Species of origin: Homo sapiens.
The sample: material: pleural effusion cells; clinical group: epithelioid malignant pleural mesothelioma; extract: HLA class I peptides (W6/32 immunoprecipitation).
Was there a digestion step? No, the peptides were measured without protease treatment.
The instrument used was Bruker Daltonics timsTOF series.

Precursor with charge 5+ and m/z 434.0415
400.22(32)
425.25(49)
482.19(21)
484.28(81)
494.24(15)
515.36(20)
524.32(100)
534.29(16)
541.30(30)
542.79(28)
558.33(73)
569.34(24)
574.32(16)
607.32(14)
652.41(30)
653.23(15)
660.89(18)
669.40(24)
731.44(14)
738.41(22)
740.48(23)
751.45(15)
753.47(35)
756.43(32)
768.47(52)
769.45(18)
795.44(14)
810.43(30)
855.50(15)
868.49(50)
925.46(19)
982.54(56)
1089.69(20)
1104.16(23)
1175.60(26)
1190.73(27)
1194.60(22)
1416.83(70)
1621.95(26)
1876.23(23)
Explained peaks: 425.25 -> y(3) +LRH, 524.32 -> y(4) +V, 652.41 -> y(5) +K, 753.47 -> y(6) +T, 868.49 -> y(7) +D, 982.54 -> y(8) +N, 484.28 -> b(4), 541.30 -> b(5) +G, 669.40 -> b(6) +K, 768.47 -> b(7) +V, 1194.60 -> y(10)-18, 751.45 -> b(7)-17, 740.48 -> a(7), 400.22 -> int(VDGK)
Assignment: RIVDGKVVSETNDTKVLRH
Confidence: 99%
PTMs: none
Molecular formula: C92H160N30O30
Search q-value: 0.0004
Protein match: Keratin, type I cytoskeletal 18 (KRT18, P05783)
Position in protein: 412-430
Precursor neutral mass: 2165.171 Da
Stretches of unproven order: R1-D4, V8-T11, L17-H19